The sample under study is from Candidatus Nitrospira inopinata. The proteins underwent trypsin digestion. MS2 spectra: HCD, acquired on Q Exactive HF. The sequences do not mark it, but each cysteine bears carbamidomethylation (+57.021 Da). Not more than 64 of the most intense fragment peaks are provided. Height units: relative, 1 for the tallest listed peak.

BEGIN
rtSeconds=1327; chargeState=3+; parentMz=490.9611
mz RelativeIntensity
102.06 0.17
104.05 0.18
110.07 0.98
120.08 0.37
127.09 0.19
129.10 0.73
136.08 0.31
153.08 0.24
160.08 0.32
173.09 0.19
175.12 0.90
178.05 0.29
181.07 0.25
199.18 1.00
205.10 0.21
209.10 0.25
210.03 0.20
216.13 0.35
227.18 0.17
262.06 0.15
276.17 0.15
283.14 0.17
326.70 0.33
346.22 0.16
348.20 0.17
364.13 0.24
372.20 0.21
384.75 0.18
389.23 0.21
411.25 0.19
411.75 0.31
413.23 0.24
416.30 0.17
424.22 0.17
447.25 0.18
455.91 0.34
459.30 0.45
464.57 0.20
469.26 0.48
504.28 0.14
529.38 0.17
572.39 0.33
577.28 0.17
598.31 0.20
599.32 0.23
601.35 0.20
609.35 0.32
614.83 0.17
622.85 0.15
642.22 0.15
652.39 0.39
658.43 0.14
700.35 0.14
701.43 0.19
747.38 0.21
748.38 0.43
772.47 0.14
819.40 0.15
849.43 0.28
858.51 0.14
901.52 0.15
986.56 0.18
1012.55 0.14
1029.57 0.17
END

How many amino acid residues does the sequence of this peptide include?
It has 12 residues.

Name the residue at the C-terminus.
Residue: arginine (R).

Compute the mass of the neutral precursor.
First m/z − 1.00728, then × 3: 1469.861 Da.

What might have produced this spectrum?
LISKQEAEIIK[Carbamyl]R
Confidence: 90%
Also possible: none in contention

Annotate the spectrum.
199.18: a(2); 175.12: y(1); 459.30: y(3); 572.39: y(4); 701.43: y(5); 1029.57: y(8); 227.18: b(2); 102.06: imm(E); 346.22: y(2); 622.85: y(10)++; 901.52: y(7); 772.47: y(6)

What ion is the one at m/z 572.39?
That's y(4) at m/z 572.39, in other words the last 4 residues (IIKR), charge 1+.

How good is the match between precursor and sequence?
Since the calculated m/z is 490.9595, the error works out to +3.3 ppm.

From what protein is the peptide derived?
ATP citrate lyase, alpha subunit (aclA, A0A0S4KLD0), residues 396 to 407.